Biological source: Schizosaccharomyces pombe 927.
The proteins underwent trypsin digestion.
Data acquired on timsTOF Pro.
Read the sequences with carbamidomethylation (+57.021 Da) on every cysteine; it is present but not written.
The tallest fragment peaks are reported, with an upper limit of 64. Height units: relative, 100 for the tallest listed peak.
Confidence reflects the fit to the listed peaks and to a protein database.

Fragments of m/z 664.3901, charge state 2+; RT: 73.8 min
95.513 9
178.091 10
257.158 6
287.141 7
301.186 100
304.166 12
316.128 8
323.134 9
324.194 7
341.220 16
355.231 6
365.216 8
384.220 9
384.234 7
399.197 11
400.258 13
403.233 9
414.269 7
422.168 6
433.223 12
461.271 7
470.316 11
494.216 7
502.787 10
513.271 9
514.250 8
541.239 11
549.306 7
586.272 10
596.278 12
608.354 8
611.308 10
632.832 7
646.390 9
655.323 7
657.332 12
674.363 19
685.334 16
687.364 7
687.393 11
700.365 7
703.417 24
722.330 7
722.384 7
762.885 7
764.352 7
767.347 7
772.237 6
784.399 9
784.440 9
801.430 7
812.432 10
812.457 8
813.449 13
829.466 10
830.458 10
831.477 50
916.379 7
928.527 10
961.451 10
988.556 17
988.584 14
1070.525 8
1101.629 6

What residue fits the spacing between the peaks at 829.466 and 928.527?
The gap equals 99.061 and corresponds to valine (V), which has a residue mass of 99.068.

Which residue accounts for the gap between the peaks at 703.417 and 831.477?
Measured gap 128.060 versus residue mass 128.059: a match to glutamine (Q).

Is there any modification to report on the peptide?
No.

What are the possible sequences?
LLNGVQGFVVPGK [99%]

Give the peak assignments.
mz,ion
301.186,y3
304.166,int. GFV
324.194,b3-NH3
341.220,b3
400.258,y4
403.233,int. GFVV
646.390,y6
703.417,y7
812.432,b8-NH3
829.466,b8
831.477,y8
928.527,b9

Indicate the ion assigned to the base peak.
The m/z 301.186 peak is y3, meaning the last 3 residues (PGK), charge 1+.

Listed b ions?
b3, b8 and b9.

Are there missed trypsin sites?
Count: 0.

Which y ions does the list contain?
y3, y4, y6, y7 and y8.